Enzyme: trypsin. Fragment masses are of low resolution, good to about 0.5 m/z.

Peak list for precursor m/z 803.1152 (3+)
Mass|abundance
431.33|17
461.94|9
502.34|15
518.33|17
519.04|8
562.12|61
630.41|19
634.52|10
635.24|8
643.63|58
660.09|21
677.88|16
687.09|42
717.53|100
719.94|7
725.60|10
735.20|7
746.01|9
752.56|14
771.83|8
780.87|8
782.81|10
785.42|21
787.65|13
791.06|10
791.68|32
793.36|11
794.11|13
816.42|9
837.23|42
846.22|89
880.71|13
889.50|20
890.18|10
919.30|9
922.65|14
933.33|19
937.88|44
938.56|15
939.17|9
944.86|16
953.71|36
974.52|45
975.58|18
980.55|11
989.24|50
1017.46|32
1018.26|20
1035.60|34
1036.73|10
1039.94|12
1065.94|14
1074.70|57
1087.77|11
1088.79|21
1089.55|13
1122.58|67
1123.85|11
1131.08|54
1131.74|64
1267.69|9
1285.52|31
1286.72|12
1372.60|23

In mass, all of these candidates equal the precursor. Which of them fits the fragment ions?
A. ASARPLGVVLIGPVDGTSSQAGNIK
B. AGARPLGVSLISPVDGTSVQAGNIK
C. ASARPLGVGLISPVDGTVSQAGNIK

Select C (ASARPLGVGLISPVDGTVSQAGNIK). b and y ions matched to peaks: 13 for A, 25 for B and 27 for C.

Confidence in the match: confident
Ions assigned:
- 431.33: y(4)
- 502.34: y(5) +A
- 630.41: y(6) +Q
- 816.42: y(8) +VS
- 974.52: y(10) +GT
- 1285.52: y(13) +PVD
- 643.63: y(13)²⁺
- 1372.60: y(14) +S
- 687.09: y(14)²⁺
- 752.56: b(8)
- 922.65: b(10) +GL
- 461.94: b(10)²⁺
- 1035.60: b(11) +I
- 518.33: b(11)²⁺
- 1122.58: b(12) +S
- 562.12: b(12)²⁺
- 660.09: b(14)²⁺ +PV
- 746.01: b(16)²⁺ +DG
- 846.22: b(18)²⁺ +TV
- 889.50: b(19)²⁺ +S
- 953.71: b(20)²⁺ +Q
- 989.24: b(21)²⁺ +A
- 1017.46: b(22)²⁺ +G
- 1074.70: b(23)²⁺ +N
- 1131.08: b(24)²⁺ +I
- 635.24: b(7)-H2O
- 787.65: b(17)-H2O²⁺
- 717.53: b(15)²⁺ or y(7)
- 975.58: y(10)+i
- 1036.73: b(11)+i